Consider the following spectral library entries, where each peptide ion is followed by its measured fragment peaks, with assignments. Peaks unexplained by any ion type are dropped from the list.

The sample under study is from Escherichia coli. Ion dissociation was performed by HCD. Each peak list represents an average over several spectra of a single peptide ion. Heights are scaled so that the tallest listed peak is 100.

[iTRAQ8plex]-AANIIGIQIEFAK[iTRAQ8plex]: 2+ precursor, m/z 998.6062
ion 101.072: 10 "immonium Q";
ion 242.152: 8 "int. IQ";
ion 299.174: 15 "int. ANI";
ion 305.212: 32 "whole tag";
ion 348.255: 10 "a1";
ion 376.250: 91 "b1";
ion 412.259: 8 "int. ANII";
ion 419.293: 9 "a2";
ion 447.288: 38 "b2";
ion 451.320: 60 "y1";
ion 522.358: 24 "y2";
ion 533.337: 8 "a3";
ion 561.332: 100 "b3";
ion 646.423: 25 "a4";
ion 669.428: 24 "y3";
ion 674.418: 76 "b4";
ion 787.504: 46 "b5";
ion 798.471: 16 "y4";
ion 844.525: 44 "b6";
ion 911.552: 11 "y5";
ion 929.618: 6 "a7";
ion 957.612: 30 "b7";
ion 1039.614: 12 "y6";
ion 1085.668: 24 "b8";
ion 1198.755: 9 "b9";
ion 1209.725: 24 "y8";
ion 1322.810: 14 "y9";
ion 1327.793: 9 "b10";
ion 1474.855: 6 "b11";
ion 1620.972: 6 "y12"
Est. probability: 0.99

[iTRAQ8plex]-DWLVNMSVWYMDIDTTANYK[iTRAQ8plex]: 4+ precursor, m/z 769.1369
ion 104.054: 35 "immonium M";
ion 136.077: 84 "immonium Y";
ion 159.093: 100 "immonium W";
ion 305.212: 30 "whole tag";
ion 410.141: 12 "int. YMD";
ion 420.241: 37 "b1";
ion 451.320: 94 "y1";
ion 606.323: 30 "b2";
ion 614.385: 20 "y2";
ion 719.407: 48 "b3";
ion 728.429: 15 "y3";
ion 799.465: 12 "y4";
ion 818.476: 30 "b4";
ion 932.522: 23 "b5";
ion 1116.586: 11 "y7";
ion 1132.580: 14 "b7-H2O"
Est. probability: 0.99